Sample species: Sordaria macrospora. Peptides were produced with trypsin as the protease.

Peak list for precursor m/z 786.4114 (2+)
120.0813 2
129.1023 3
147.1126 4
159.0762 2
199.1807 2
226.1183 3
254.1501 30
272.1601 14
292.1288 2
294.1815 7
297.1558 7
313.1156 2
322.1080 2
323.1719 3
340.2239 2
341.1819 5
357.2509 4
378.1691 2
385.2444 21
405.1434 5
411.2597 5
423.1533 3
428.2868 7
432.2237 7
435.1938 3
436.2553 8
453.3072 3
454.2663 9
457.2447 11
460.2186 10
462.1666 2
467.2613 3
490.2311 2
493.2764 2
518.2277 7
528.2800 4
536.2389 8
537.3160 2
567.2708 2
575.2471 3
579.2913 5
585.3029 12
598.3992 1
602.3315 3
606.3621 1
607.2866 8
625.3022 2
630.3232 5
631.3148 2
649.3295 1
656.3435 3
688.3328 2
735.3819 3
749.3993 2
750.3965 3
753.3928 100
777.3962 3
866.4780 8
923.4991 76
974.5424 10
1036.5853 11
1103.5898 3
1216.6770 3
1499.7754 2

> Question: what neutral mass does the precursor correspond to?
In daltons, 1570.808, from (m/z − 1.00728) × 2.

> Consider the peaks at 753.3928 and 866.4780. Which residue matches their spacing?
The interval measures 113.0852 and matches leucine or isoleucine (L/I), residue mass 113.0841.

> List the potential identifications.
GTIIC(+47.98)IGLPAGAYFK (0.90)

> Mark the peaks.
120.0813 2 immonium F
129.1023 3 y1-H2O
147.1126 4 y1
159.0762 2 b2
199.1807 2 none
226.1183 3 internal PAG
254.1501 30 b3-H2O
272.1601 14 b3
292.1288 2 internal GAY
294.1815 7 y2
297.1558 7 internal PAGA
313.1156 2 none
322.1080 2 internal C(+47.98)IG
323.1719 3 none
340.2239 2 none
341.1819 5 none
357.2509 4 a4
378.1691 2 internal IIC(+47.98)
385.2444 21 b4
405.1434 5 none
411.2597 5 none
423.1533 3 none
428.2868 7 none
432.2237 7 none
435.1938 3 internal IC(+47.98)IG
436.2553 8 none
453.3072 3 none
454.2663 9 none
457.2447 11 y3
460.2186 10 internal PAGAY
462.1666 2 none
467.2613 3 none
490.2311 2 none
493.2764 2 none
518.2277 7 b5-H2O
528.2800 4 y4
536.2389 8 b5
537.3160 2 none
567.2708 2 none
575.2471 3 none
579.2913 5 none
585.3029 12 y5
598.3992 1 none
602.3315 3 none
606.3621 1 none
607.2866 8 internal PAGAYF
625.3022 2 none
630.3232 5 none
631.3148 2 b6-H2O
649.3295 1 none
656.3435 3 y6
688.3328 2 b7-H2O
735.3819 3 none
749.3993 2 none
750.3965 3 none
753.3928 100 y7
777.3962 3 none
866.4780 8 y8
923.4991 76 y9
974.5424 10 none
1036.5853 11 y10
1103.5898 3 none
1216.6770 3 none
1499.7754 2 none